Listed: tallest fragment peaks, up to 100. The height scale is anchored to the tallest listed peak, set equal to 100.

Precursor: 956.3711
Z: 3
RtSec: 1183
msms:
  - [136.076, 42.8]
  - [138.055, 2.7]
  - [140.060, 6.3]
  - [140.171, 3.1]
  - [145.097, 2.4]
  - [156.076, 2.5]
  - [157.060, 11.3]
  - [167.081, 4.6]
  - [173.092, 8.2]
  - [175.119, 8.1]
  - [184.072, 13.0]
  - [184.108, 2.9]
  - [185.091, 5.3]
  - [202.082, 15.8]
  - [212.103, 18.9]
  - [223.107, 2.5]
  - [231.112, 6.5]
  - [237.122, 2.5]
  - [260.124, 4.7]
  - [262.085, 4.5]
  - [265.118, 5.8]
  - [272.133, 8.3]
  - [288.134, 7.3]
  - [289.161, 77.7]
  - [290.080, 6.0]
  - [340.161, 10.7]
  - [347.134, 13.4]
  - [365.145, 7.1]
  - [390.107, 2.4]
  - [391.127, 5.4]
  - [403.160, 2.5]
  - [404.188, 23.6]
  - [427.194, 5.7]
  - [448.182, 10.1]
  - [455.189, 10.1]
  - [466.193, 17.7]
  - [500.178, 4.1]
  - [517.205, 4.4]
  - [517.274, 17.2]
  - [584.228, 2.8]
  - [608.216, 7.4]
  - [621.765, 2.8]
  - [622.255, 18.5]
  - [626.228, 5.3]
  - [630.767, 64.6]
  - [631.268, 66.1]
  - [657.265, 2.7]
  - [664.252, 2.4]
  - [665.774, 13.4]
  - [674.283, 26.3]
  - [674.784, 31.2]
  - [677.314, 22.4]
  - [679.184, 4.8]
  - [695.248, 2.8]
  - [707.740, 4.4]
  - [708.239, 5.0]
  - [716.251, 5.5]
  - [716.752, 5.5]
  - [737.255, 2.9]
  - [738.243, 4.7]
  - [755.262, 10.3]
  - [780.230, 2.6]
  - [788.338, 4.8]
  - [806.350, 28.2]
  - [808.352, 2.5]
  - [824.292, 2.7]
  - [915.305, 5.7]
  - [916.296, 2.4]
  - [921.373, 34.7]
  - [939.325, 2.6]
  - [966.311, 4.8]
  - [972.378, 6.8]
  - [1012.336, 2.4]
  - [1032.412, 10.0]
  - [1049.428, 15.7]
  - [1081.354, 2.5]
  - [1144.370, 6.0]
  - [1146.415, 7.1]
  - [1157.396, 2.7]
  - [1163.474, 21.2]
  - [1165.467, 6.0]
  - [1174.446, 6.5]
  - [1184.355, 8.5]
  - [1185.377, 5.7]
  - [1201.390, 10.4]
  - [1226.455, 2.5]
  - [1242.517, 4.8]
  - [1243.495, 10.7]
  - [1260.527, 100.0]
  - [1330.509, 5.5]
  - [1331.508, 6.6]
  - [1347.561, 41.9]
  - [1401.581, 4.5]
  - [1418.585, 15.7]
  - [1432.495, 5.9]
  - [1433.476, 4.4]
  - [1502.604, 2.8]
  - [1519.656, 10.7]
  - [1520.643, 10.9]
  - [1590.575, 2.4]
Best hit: (cam)-GSYTC(cam)EC(cam)NDGFTASPNQDEC(cam)LDNR
ID confidence: moderate
Precursor neutral mass: 2866.091 Da
Fragment annotation: 136.076 (immonium Y), 145.097 (int(TA-CO)), 167.081 (int(SP-H2O)), 173.092 (int(TA)), 175.119 (y1), 184.072 (b2-H2O), 184.108 (int(PN-CO)), 185.091 (int(SP)), 202.082 (b2), 212.103 (int(PN)), 237.122 (int(YT-CO)), 260.124 (int(TAS)), 262.085 (int(TC(cam))), 265.118 (int(YT)), 272.133 (y2-NH3), 289.161 (y2), 290.080 (int(C(cam)E)), 340.161 (int(PNQ)), 347.134 (b3-H2O), 365.145 (b3), 390.107 (int(C(cam)ND)), 391.127 (int(TC(cam)E)), 404.188 (y3), 427.194 (int(SPNQ)), 448.182 (b4-H2O), 455.189 (int(PNQD)), 466.193 (b4), 517.274 (y4), 584.228 (int(PNQDE)), 608.216 (b5-H2O), 621.765 (y10-H2O 2+), 622.255 (y10-NH3 2+), 626.228 (b5), 630.767 (y10 2+), 631.268 (y10 2+ iso1), 665.774 (y11-NH3 2+), 674.283 (y11 2+), 674.784 (y11 2+ iso1), 737.255 (b6-H2O), 755.262 (b6), 788.338 (y6-H2O), 806.350 (y6), 915.305 (b7), 921.373 (y7), 1032.412 (y8-NH3), 1049.428 (y8), 1144.370 (b9), 1163.474 (y9), 1184.355 (b10-NH3), 1201.390 (b10), 1242.517 (y10-H2O), 1243.495 (y10-NH3), 1260.527 (y10), 1347.561 (y11), 1401.581 (y12-NH3), 1418.585 (y12), 1502.604 (y13-NH3), 1519.656 (y13)

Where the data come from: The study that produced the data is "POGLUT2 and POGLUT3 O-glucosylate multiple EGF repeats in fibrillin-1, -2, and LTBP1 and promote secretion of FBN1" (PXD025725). The sample material stems from Homo sapiens. Experimental condition: strain: HEK293T; material: recombinant protein purified from conditioned medium; genotype: POGLUT2 and POGLUT3 double knockout; protein: FBN1 C-terminal fragment. Proteolysis was carried out with trypsin. Measured on Q Exactive (HCD).